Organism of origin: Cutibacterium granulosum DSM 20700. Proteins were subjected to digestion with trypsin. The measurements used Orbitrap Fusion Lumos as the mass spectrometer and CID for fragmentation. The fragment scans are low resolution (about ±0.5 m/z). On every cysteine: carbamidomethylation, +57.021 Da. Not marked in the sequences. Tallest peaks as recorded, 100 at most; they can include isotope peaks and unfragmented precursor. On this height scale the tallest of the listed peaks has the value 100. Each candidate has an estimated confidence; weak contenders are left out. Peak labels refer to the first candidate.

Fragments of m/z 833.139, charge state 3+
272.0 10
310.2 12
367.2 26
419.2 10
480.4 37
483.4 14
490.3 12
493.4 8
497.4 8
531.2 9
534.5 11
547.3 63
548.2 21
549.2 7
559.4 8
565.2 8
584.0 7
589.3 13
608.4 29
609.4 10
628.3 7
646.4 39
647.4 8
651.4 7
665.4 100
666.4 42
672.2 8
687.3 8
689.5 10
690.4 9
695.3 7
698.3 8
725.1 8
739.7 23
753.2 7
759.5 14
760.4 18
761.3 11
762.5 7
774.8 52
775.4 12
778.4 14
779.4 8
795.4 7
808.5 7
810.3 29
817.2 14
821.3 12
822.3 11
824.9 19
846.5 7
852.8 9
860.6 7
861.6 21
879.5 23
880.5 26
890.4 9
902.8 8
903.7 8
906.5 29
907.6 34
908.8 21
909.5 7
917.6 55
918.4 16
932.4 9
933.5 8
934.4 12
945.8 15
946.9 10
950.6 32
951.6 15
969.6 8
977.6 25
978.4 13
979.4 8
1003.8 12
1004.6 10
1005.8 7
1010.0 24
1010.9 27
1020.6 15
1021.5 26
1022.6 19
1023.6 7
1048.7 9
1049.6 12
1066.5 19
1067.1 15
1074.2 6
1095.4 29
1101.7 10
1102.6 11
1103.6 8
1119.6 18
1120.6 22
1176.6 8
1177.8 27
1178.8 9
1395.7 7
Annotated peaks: y_2 = 310.2 | y_3 = 367.2 | y_4 = 480.4 | y_5 = 608.4 | y_6 = 665.4 | y_6 13C = 666.4 | b_15^2+ = 689.5 | y_7-H2O = 760.4 | y_7-H2O 13C = 761.3 | b_17^2+ = 774.8 | y_7 = 778.4 | y_7 13C = 779.4 | y_18-H2O^2+ = 808.5 | b_18^2+ = 810.3 | b_19^2+ = 860.6 | y_8 = 879.5 | b_21^2+ = 945.8 | y_9 = 950.6 | y_9 13C = 951.6 | b_22^2+ = 1010.0 | y_10 = 1021.5 | y_10 13C = 1022.6 | b_23^2+ = 1066.5 | y_11-H2O = 1102.6 | y_11-H2O 13C = 1103.6 | y_24^2+ = 1119.6 | y_11 = 1120.6 | y_12 = 1177.8 | y_12 13C = 1178.8
Plausible peptides:
* KMHVIVVGAGLAGSGVAATLGQLGYK, 99%
Modified residues: none
Elemental formula: C112H189N31O31S
Intensity explained: 41%
Protein: Succinate dehydrogenase (sdhA, A0A9X5LTU8)
Observed mass: 2496.395 Da
Order not fixed by the main ion series: K1-M2, H3-S14, Y25-K26